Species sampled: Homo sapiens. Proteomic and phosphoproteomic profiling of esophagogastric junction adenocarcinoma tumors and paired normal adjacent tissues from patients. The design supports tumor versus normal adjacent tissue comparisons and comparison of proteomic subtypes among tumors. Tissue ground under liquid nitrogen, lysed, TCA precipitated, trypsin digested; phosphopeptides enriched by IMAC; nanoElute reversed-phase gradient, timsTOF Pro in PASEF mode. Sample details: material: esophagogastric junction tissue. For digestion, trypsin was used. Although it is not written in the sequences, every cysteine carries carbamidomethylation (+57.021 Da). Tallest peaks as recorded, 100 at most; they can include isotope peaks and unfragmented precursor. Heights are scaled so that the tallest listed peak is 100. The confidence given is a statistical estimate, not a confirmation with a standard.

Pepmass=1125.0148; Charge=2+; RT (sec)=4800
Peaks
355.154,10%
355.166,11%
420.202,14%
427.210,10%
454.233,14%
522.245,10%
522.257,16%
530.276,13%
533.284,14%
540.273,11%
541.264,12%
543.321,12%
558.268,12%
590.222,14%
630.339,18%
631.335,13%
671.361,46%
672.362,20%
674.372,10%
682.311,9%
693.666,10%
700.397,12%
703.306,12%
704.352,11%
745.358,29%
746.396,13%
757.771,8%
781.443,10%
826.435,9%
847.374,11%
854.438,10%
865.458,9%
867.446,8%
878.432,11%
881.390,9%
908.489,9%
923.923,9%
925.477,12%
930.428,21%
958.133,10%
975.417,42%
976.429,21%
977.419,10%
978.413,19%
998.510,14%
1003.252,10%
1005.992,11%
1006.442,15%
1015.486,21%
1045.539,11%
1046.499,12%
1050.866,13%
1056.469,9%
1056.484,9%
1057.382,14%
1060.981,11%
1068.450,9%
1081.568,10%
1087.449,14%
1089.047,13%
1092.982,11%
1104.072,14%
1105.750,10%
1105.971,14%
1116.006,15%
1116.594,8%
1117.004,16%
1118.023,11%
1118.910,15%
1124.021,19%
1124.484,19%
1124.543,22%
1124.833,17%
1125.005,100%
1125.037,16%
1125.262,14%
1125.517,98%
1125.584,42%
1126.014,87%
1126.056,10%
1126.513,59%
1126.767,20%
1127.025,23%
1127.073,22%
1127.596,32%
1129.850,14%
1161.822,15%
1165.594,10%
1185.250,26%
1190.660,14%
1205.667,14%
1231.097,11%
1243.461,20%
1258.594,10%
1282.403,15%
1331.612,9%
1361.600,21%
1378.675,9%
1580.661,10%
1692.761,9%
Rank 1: ELESVLGCWTVDDDPLMNR, probability 99%
Molecular formula: C95H149N25O34S2
Calculated monoisotopic mass: 2248.0140 Da
Precursor error: +0.5 ppm
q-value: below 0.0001
Order taken from the database: E1-V5, G7-C8, W9-V11, M17-R19
Peak identities: 420.202 [y3+] | 533.284 [y4+] | 630.339 [y5+] | 745.358 [y6+] | 975.417 [y8+] | 1361.600 [y11+] | 558.268 [b5+] | 671.361 [b6+] | 1056.469 [y9-H2O+] | 930.428 [y16-H2O++] | 540.273 [b5-H2O+] | 1056.484 [b9-H2O+] | 1116.006 [precursor-H2O++] | 1125.005 [precursor++] | 672.362 [b6+ isotope] | 976.429 [y8+ isotope] | 1125.517 [precursor++ isotope] | 1126.014 [precursor++ 2nd isotope] | 1126.513 [precursor++ 3rd isotope]